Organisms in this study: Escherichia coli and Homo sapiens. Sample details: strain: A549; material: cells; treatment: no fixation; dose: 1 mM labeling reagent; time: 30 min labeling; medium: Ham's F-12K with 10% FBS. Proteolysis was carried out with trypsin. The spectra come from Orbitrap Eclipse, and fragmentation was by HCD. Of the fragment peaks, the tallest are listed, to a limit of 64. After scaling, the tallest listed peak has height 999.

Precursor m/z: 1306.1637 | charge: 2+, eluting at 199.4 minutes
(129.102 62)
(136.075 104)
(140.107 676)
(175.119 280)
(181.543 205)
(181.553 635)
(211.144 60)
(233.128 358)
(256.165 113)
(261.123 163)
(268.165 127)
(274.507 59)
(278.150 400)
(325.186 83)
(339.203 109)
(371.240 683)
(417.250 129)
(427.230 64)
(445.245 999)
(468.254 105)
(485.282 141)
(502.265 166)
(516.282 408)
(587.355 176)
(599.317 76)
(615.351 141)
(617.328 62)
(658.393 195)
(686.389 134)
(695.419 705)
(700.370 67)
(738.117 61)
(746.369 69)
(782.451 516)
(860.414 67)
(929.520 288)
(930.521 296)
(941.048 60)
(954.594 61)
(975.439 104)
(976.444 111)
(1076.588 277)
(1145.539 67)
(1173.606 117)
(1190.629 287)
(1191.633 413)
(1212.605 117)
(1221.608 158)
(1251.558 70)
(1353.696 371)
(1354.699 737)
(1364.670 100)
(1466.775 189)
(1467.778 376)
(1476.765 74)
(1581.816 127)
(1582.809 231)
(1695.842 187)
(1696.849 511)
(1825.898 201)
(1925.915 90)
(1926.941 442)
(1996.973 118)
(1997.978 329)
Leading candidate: GLPYK(+56.03)ATENDIYNFFSPLNPVR (0.90)
Modified residues: propionylation on K5
Calculated monoisotopic mass: 2610.3118 Da
Bonds covered: 15 of 21
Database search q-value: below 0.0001
Protein: Heterogeneous nuclear ribonucleoprotein F (HNRNPF, P52597)
Observed mass: 2610.313 Da
Order taken from the database: G1-P3, Y4-K5, T7-E8, P17-L18, P20-V21
Peak labels:
(129.102 62) [?]
(136.075 104) [imm(Y)]
(140.107 676) [?]
(175.119 280) [y1+]
(181.543 205) [?]
(181.553 635) [?]
(211.144 60) [?]
(233.128 358) [?]
(256.165 113) [?]
(261.123 163) [?]
(268.165 127) [b3+]
(274.507 59) [?]
(278.150 400) [?]
(325.186 83) [internal PLN]
(339.203 109) [?]
(371.240 683) [y3+]
(417.250 129) [?]
(427.230 64) [?]
(445.245 999) [internal PYK(+56.03)]
(468.254 105) [y4-NH3+]
(485.282 141) [y4+]
(502.265 166) [?]
(516.282 408) [internal PYK(+56.03)A]
(587.355 176) [a5+]
(599.317 76) [?]
(615.351 141) [b5+]
(617.328 62) [internal PYK(+56.03)AT]
(658.393 195) [a6+]
(686.389 134) [b6+]
(695.419 705) [y6+]
(700.370 67) [?]
(738.117 61) [?]
(746.369 69) [internal PYK(+56.03)ATE]
(782.451 516) [y7+]
(860.414 67) [?]
(929.520 288) [y8+]
(930.521 296) [y8+ 13C]
(941.048 60) [?]
(954.594 61) [?]
(975.439 104) [?]
(976.444 111) [?]
(1076.588 277) [y9+]
(1145.539 67) [b10+]
(1173.606 117) [y10-NH3+]
(1190.629 287) [y10+]
(1191.633 413) [y10+ 13C]
(1212.605 117) [y20-NH3++]
(1221.608 158) [?]
(1251.558 70) [?]
(1353.696 371) [y11+]
(1354.699 737) [?]
(1364.670 100) [?]
(1466.775 189) [y12+]
(1467.778 376) [?]
(1476.765 74) [?]
(1581.816 127) [y13+]
(1582.809 231) [y13+ 13C]
(1695.842 187) [y14+]
(1696.849 511) [?]
(1825.898 201) [?]
(1925.915 90) [?]
(1926.941 442) [?]
(1996.973 118) [y17+]
(1997.978 329) [?]